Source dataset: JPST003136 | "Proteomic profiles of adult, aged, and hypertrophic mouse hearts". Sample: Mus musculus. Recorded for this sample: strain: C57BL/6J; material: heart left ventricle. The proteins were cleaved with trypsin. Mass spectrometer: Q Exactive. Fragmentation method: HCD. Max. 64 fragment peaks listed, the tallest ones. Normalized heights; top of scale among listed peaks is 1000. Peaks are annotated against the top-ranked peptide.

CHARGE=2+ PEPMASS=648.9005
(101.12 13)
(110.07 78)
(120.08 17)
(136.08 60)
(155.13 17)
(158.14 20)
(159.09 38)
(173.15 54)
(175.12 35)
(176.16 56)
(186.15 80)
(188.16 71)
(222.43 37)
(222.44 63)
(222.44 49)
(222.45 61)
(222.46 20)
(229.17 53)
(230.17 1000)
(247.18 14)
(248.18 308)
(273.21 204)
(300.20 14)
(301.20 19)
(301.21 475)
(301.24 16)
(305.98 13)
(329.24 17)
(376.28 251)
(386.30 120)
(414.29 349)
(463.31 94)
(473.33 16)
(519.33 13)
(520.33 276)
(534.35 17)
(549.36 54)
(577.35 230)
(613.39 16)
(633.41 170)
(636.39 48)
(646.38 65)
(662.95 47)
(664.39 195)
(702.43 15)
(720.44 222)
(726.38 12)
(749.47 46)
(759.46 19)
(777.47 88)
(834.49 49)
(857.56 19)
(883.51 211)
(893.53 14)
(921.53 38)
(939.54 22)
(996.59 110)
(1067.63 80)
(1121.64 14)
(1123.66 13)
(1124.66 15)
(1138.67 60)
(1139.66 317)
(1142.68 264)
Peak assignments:
| m/z | ion |
|---|---|
| 376.28 | y1 +K(+229.16) |
| 463.31 | y2 +S |
| 520.33 | y3 +G |
| 633.41 | y4 +L |
| 720.44 | y5 +S |
| 883.51 | y6 +Y |
| 996.59 | y7 +L |
| 301.21 | b1 +(+229.16)-A |
| 414.29 | b2 +L |
| 577.35 | b3 +Y |
| 664.39 | b4 +S |
| 777.47 | b5 +L |
| 834.49 | b6 +G |
| 921.53 | b7 +S |
| 702.43 | y5-H2O |
| 646.38 | b4-H2O |
| 759.46 | b5-H2O |
| 273.21 | a1 |
| 386.30 | a2 |
| 549.36 | a3 |
| 636.39 | a4 |
| 749.47 | a5 |
| 893.53 | a7 |
| 136.08 | immonium Y |
| 230.17 | cleaved tag |
Matches:
1. (+229.16)-ALYSLGSK(+229.16) (very strong)
Modified residues: a TMT 6/10/11-plex tag on the N-terminus and a TMT 6/10/11-plex tag on K8
Error: +0.7 ppm
Explained intensity: 68%
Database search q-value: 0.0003
Taxon: Mus musculus
Residues whose order the peaks leave open: none